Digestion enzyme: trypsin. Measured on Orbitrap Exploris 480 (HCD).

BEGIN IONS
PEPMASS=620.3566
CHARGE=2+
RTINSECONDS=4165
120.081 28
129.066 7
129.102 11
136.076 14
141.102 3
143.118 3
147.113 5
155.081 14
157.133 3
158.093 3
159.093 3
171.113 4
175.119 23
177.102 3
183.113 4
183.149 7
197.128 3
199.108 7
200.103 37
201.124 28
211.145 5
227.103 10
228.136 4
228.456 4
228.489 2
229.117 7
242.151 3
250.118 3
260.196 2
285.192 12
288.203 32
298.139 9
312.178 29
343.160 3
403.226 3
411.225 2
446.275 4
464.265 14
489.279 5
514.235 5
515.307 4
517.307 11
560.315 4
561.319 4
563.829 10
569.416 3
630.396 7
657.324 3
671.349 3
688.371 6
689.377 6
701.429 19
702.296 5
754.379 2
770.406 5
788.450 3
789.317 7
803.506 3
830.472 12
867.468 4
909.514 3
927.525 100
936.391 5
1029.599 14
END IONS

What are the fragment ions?
y1 +R at 175.119, y4 +ALS at 446.275, y5 +A at 517.307, y6 +I at 630.396, y7 +A at 701.429, y8 +E at 830.472, y9 +P at 927.525, y9++ at 464.265, b2 +AG at 129.066, b3 +A at 200.103, y1-NH3 at 158.093, y9-H2O at 909.514, int. GAL at 242.151, int. PEA at 298.139, int. ALPE at 411.225

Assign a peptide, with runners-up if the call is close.
AGALPEAIAALSR
Confidence in the match: 0.99
Other candidates: none found

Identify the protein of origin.
Tubulin epsilon and delta complex protein 1 (TEDC1, Q86SX3), residues 16 to 28.